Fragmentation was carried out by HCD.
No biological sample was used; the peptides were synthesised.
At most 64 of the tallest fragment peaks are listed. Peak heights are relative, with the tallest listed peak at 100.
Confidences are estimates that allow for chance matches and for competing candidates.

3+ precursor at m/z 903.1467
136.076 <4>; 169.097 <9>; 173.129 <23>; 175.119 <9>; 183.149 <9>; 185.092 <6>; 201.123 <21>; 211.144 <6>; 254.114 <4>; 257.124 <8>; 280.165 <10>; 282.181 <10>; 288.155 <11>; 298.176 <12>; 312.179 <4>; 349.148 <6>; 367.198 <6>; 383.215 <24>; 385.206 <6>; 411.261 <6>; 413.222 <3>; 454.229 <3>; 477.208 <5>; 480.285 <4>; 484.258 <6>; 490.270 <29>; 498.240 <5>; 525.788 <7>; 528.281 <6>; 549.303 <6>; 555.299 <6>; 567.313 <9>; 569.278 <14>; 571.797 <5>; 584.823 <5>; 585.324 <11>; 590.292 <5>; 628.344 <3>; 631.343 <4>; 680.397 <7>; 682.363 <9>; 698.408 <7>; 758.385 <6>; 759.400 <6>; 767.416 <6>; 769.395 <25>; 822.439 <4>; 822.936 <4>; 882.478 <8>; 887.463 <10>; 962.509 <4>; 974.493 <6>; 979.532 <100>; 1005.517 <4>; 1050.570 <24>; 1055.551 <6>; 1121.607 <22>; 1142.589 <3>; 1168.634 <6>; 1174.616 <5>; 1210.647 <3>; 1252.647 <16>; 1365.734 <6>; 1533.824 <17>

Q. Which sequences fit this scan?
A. SLSPSLLGYQQPALMAAPLSLADAHR, secure, 99%

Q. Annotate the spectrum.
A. 175.12 -> y1 | 312.18 -> y2 | 383.22 -> y3 | 498.24 -> y4 | 569.28 -> y5 | 682.36 -> y6 | 769.40 -> y7 | 882.48 -> y8 | 979.53 -> y9 | 490.27 -> y9(2+) | 1050.57 -> y10 | 525.79 -> y10(2+) | 1121.61 -> y11 | 1252.65 -> y12 | 1365.73 -> y13 | 1533.82 -> y15 | 767.42 -> y15(2+) | 1005.52 -> y19(2+) | 1210.65 -> y23(2+) | 201.12 -> b2 | 288.16 -> b3 | 385.21 -> b4 | 585.32 -> b6 | 698.41 -> b7 | 1174.62 -> b11 | 962.51 -> y9-NH3 | 822.44 -> y16-H2O(2+) | 822.94 -> y16-NH3(2+) | 367.20 -> b4-H2O | 454.23 -> b5-H2O | 567.31 -> b6-H2O | 680.40 -> b7-H2O | 173.13 -> a2 | 169.10 -> int PA | 183.15 -> int PL-CO | 185.09 -> int SP | 211.14 -> int PL | 257.12 -> int QQ | 280.17 -> int LSP-H2O | 282.18 -> int PAL | 298.18 -> int LSP | 349.15 -> int GYQ | 411.26 -> int PSLL | 413.22 -> int PALM | 477.21 -> int GYQQ | 484.26 -> int PALMA | 555.30 -> int PALMAA | 631.34 -> int PSLLGY | 136.08 -> immonium Y